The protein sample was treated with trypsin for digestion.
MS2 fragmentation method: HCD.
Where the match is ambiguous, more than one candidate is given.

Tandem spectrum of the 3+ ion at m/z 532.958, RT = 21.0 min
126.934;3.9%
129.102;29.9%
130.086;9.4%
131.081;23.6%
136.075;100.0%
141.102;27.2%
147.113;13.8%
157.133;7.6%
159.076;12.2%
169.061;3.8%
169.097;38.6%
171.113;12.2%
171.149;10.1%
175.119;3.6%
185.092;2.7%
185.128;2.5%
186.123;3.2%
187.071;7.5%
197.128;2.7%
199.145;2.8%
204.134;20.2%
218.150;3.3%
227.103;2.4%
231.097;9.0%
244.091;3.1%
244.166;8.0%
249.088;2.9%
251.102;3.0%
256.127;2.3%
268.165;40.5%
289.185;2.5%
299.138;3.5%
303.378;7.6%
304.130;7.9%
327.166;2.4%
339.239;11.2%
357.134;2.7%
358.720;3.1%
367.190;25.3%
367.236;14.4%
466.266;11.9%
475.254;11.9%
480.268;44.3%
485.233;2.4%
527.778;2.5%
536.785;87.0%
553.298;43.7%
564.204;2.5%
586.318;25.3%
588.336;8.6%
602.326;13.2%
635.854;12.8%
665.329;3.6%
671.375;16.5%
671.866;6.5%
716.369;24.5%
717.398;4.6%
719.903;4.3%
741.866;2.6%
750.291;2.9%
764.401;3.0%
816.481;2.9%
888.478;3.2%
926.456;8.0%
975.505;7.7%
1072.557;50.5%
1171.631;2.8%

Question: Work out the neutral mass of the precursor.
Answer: Using (m/z − 1.00728) × 3, the mass is 1595.852 Da.

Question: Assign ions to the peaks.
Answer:
147.11  y(1) +K
218.15  y(2) +A
289.19  y(3) +A
475.25  y(5) +GE
588.34  y(6) +I
358.72  y(7)^2 +K
888.48  y(9) +GD
975.51  y(10) +S
1072.56  y(11) +P
536.79  y(11)^2
1171.63  y(12) +V
586.32  y(12)^2
635.85  y(13)^2 +V
671.38  y(14)^2 +A
719.90  y(15)^2 +P
480.27  y(15)^3
159.08  b(2) +SA
256.13  b(3) +P
327.17  b(4) +A
129.10  y(1)-H2O
130.09  y(1)-NH3
527.78  y(11)-H2O^2
553.30  b(12)-NH3^2
131.08  a(2)
268.17  internal-PAV
367.24  internal-PAVV
485.23  internal-PSGDK

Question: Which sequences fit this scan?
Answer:
1. SAPAVVPSGDKIGEAAK (99%)